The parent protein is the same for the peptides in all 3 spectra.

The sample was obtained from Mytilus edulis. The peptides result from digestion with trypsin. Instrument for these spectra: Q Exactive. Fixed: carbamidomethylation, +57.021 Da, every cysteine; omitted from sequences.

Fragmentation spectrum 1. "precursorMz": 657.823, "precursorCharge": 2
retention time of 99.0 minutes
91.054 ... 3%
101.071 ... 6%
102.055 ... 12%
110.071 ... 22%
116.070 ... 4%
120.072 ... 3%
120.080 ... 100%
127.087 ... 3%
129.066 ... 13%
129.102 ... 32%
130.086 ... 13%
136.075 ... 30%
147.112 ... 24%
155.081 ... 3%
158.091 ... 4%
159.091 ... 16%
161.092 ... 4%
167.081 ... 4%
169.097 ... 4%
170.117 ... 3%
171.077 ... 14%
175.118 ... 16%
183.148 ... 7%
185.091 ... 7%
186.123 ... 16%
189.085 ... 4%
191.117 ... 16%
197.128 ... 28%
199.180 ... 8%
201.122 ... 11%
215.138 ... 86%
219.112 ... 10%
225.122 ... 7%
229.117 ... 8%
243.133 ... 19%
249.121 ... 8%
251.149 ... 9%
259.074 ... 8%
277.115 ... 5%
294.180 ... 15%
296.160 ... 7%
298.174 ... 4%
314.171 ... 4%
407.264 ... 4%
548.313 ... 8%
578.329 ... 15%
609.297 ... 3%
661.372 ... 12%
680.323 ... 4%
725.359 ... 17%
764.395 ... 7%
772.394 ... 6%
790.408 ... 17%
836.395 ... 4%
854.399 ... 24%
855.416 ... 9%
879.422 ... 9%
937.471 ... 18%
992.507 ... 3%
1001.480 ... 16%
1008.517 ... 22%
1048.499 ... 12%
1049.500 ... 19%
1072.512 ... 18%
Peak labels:
y1 +K 147.112
y2 +F 294.180
y3 +L 407.264
y5 +GN 578.329
y6 +M(ox) 725.359
y7 +E 854.399
y8 +F 1001.480
y9 +A 1072.512
b2 +EI 243.133
b3 +A 314.171
y1-H2O 129.102
y1-NH3 130.086
y7-CH4SO 790.408
y7-H2O 836.395
y8-CH4SO 937.471
y9-CH4SO 1008.517
b2-H2O 225.122
b3-H2O 296.160
a1 102.055
a2 215.138
int AF-CO 191.117
int AF 219.112
immonium F 120.080
Ranked matches: {"EIAFEM(ox)GNLFK": "99%"}

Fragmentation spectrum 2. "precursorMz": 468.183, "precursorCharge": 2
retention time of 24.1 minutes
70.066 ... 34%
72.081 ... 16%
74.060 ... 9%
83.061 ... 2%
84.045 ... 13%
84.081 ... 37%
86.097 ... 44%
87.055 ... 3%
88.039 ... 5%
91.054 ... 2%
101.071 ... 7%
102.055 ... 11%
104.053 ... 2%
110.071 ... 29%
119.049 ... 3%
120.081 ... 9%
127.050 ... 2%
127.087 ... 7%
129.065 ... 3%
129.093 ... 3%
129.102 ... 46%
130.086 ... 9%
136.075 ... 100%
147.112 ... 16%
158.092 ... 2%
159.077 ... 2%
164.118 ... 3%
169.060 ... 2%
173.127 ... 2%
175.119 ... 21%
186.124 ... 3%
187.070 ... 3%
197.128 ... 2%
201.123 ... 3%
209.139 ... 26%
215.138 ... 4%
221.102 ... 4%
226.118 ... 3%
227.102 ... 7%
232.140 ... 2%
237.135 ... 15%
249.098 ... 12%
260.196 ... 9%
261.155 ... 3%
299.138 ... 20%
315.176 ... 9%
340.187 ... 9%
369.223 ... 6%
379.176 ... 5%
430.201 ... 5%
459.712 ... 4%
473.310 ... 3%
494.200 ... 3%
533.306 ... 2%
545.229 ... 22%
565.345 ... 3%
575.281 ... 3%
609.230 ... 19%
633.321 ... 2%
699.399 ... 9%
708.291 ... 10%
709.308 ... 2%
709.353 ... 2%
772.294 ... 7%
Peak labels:
y1 +R 175.119
y2 +G 232.140
y3 +M(ox) 379.176
y4 +D 494.200
y5 +D 609.230
y6 +Y 772.294
y1-NH3 158.092
y3-CH4SO 315.176
y4-CH4SO 430.201
y5-CH4SO 545.229
y6-CH4SO 708.291
a2 299.138
immonium D 88.039
immonium M 104.053
immonium Y 136.075
Ranked matches: {"YYDDM(ox)GR": "99%"}

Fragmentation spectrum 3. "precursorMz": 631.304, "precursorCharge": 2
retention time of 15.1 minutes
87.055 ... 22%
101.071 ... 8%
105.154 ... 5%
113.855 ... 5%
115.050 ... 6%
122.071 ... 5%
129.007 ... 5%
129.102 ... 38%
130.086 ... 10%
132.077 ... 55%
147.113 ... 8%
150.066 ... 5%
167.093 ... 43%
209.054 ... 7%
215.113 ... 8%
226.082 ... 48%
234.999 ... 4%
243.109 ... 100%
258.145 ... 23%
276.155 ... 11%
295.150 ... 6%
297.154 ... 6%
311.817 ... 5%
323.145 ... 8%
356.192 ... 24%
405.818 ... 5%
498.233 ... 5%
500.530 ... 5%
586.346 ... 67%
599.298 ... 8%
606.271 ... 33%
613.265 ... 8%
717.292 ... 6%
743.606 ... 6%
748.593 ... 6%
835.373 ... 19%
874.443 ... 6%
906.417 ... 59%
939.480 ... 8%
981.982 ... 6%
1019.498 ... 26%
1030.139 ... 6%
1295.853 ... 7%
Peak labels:
y1 +K 147.113
y2 +E 276.155
y6 606.271
y8 +TQ 835.373
y9 +A 906.417
y10 +I 1019.498
b2 +NQ 243.109
b3 +I 356.192
y1-H2O 129.102
y1-NH3 130.086
y2-H2O 258.145
b2-NH3 226.082
a1 87.055
a2 215.113
immonium Q 101.071
Ranked matches: {"NQIATQGSADEK": "99%"}

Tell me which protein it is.
Adk (MEDL_29459, A0A8S3S612).

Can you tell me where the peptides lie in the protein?
YYDDMGR (320-326), EIAFEMGNLFK (338-348), NQIATQGSADEK (460-471).

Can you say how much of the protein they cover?
4% coverage, from 30 of 845 residues.